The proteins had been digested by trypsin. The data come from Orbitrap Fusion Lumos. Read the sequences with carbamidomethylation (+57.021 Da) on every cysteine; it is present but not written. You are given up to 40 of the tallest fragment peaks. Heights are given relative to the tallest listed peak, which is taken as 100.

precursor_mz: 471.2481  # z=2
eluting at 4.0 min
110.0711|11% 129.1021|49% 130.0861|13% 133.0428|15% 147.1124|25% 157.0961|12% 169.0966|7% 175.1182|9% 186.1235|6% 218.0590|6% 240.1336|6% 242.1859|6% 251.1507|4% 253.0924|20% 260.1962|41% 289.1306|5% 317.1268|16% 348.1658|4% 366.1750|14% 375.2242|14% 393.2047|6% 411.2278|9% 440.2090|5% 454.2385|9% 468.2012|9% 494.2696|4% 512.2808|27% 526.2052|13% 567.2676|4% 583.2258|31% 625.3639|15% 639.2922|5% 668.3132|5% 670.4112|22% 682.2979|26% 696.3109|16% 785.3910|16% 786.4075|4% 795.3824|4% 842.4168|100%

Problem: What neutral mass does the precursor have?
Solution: 940.482 Da, from (m/z − 1.00728) × 2.

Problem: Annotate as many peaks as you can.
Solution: 147.1124: y1+, 260.1962: y2+, 375.2242: y3+, 512.2808: y4+, 625.3639: y5+, 785.3910: y6+, 393.2047: y6++, 842.4168: y7+, 157.0961: b2+, 317.1268: b3+, 567.2676: b5+, 682.2979: b6+, 795.3824: b7+, 130.0861: y1-NH3+, 242.1859: y2-H2O+, 494.2696: y4-H2O+, 129.1021: a2+, 289.1306: a3+, 218.0590: internal-GC, 251.1507: internal-LH, 253.0924: internal-HD, 366.1750: internal-LHD, 468.2012: internal-GCLH, 526.2052: internal-CLHD, 110.0711: H immonium, 133.0428: C(cam) immonium

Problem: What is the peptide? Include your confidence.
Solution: VGCLHDLK 0.99

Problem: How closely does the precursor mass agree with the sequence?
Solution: Referenced to the computed m/z of 471.2473, the error is +1.7 ppm.

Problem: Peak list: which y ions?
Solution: y1, y2, y3, y4, y5, y6 and y7.

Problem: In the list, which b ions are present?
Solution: b2, b3, b5, b6 and b7.